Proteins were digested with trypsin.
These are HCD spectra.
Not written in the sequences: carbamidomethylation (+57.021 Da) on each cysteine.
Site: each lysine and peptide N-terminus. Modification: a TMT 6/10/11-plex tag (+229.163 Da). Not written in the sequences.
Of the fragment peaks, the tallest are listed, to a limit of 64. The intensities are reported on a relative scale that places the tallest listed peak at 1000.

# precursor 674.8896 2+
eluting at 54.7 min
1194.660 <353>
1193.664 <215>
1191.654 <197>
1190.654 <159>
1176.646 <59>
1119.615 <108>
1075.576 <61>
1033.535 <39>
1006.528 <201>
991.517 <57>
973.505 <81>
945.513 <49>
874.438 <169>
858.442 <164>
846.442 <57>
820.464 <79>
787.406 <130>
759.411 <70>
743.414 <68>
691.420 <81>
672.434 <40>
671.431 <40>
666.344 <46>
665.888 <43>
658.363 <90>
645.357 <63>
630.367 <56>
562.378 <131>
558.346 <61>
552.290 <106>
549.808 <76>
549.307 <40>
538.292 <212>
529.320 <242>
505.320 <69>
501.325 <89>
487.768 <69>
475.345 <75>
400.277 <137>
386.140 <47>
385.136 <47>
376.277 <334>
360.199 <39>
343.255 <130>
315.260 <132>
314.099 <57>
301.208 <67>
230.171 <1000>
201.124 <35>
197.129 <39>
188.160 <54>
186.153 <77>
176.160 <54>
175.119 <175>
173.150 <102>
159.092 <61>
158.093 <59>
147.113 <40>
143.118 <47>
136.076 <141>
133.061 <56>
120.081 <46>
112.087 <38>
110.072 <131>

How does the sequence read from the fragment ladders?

Neutral mass 1347.765 Da (precursor m/z 674.8896, 2+).

y series, C-terminal end first, starting from the mass of water plus a proton (19.018):
y1 376.277: +357.259 = K(+229.16)
y2 475.345: +99.068 = V
y3 562.378: +87.033 = S
y4 691.420: +129.042 = E
y5 820.464: +129.044 = E
y(n) 1006.528: +186.064 = a gap consistent with W, or A + D, or E + G
Last y -> MH+ (whole peptide): 342.24 = L/I with the terminal +229.16

Stepping through the b ions from the N-terminus, beginning from a proton (1.007):
b1 343.255: +342.248 = L/I with the terminal +229.16
b2 400.277: +57.022 = G
b3 529.320: +129.043 = E
b4 658.363: +129.043 = E
b5 787.406: +129.043 = E
b6 874.438: +87.032 = S
b7 973.505: +99.067 = V
Delta mass, final b ion to full peptide (MH+ minus water): 357.26 = K(+229.16)

The peptide assignment is LGEEESVK, for which the calculated mass is 1347.765 Da. Telling L from I takes more than these masses.

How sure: 0.99
Marked peaks:
230.171: tag ion
315.260: a_1
343.255: b_1
376.277: y_1
400.277: b_2
475.345: y_2
501.325: a_3
529.320: b_3
562.378: y_3
630.367: a_4
658.363: b_4
665.888: precursor-H2O^2
691.420: y_4
759.411: a_5
787.406: b_5
820.464: y_5
846.442: a_6
874.438: b_6
945.513: a_7
973.505: b_7
1006.528: y_7